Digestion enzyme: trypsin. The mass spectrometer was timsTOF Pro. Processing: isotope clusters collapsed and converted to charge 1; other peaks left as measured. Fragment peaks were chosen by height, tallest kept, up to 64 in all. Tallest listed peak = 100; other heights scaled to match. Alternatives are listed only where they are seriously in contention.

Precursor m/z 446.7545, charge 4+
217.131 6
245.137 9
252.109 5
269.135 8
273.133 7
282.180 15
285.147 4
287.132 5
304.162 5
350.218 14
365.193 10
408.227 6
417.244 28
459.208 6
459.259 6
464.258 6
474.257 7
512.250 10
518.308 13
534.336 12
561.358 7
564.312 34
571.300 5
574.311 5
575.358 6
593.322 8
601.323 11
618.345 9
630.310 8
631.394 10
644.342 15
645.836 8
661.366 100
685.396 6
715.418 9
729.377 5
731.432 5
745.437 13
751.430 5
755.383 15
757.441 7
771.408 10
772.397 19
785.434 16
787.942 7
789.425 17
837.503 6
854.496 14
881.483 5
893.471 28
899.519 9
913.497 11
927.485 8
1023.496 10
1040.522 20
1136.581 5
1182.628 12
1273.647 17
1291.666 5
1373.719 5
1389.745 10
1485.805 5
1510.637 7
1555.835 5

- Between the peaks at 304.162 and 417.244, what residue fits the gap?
  The step is 113.082; leucine or isoleucine (L/I) has residue mass 113.084 and matches it.

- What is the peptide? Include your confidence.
  LPAIVHINHQPFLER - very strong

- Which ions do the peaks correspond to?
  internal NH at 252.11; b(3) at 282.18; y(2)-NH3 at 287.13; y(2) at 304.16; internal IVH at 350.22; internal HIN at 365.19; y(3) at 417.24; internal VHIN at 464.26; y(8)-NH3++ at 512.25; internal PAIVH at 518.31; y(4) at 564.31; b(6) at 631.39; y(5)-NH3 at 644.34; y(10)++ at 645.84; y(5) at 661.37; y(6)-H2O at 771.41; y(6)-NH3 at 772.40; y(6) at 789.43; y(8)-NH3 at 1023.50; y(8) at 1040.52; y(9)-NH3 at 1136.58; y(10)-NH3 at 1273.65; y(11) at 1389.75; y(12)-NH3 at 1485.81; y(13)-H2O at 1555.84

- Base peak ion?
  That's y(5) at m/z 661.366, in other words the last 5 residues (PFLER), charge 1+.

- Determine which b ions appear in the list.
  b3 and b6.

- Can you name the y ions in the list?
  y2, y3, y4, y5, y6, y8, y10 and y11.

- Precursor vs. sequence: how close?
  That is an error of -0.2 ppm, since the calculated m/z is 446.7546.